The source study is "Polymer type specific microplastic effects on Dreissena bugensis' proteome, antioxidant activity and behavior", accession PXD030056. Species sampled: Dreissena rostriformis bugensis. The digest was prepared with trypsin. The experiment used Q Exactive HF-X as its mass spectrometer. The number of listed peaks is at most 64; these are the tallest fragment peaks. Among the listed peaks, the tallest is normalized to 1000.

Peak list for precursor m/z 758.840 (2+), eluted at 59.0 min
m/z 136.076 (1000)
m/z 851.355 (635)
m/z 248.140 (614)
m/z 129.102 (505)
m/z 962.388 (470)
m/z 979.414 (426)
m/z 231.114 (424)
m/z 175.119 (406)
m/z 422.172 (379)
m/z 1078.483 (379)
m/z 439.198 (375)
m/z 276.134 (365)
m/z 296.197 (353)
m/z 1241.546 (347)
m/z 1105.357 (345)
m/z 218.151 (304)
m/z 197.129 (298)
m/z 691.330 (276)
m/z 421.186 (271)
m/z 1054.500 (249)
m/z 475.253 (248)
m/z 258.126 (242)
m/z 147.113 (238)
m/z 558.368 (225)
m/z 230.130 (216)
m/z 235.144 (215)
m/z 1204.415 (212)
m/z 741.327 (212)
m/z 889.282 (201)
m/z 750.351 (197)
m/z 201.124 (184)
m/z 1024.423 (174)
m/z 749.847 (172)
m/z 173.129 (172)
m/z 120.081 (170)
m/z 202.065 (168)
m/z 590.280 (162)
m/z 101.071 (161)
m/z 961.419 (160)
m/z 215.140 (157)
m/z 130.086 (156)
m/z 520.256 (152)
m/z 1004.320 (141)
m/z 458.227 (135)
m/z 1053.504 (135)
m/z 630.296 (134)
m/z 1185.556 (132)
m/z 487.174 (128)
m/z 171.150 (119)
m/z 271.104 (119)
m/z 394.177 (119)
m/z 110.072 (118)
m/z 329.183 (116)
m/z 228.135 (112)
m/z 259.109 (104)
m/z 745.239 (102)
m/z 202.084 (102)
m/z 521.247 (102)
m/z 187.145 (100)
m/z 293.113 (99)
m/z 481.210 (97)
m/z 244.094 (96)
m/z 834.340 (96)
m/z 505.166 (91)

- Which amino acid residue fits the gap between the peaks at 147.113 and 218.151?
  Here the gap is 71.038, a match for alanine (A) with its residue mass of 71.037.

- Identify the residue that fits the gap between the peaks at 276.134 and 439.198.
  The step is 163.064; tyrosine (Y) has residue mass 163.063 and matches it.

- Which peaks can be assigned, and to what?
  147.113 = y1 +K | 218.151 = y2 +A | 475.253 = y4 +QE | 590.280 = y5 +D | 691.330 = y6 +T | 851.355 = y7 +C(+57.02) | 979.414 = y8 +Q | 1078.483 = y9 +V | 1241.546 = y10 +Y | 276.134 = b2 +QF | 439.198 = b3 +Y | 129.102 = y1-H2O | 130.086 = y1-NH3 | 201.124 = y2-NH3 | 329.183 = y3-H2O | 458.227 = y4-NH3 | 962.388 = y8-NH3 | 481.210 = y8-H2O++ | 258.126 = b2-H2O | 259.109 = b2-NH3 | 421.186 = b3-H2O | 422.172 = b3-NH3 | 520.256 = b4-H2O | 1024.423 = b8-H2O | 101.071 = a1 | 248.140 = a2 | 228.135 = int(VQ) | 244.094 = int(DQ) | 120.081 = imm F | 136.076 = imm Y

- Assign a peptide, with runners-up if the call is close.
  QFYVQC(+57.02)TDQEAK, 99%

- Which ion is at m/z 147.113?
  mz=147.113; ion=y1; description=the last residue (K), charge 1+

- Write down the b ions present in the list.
  b2 and b3.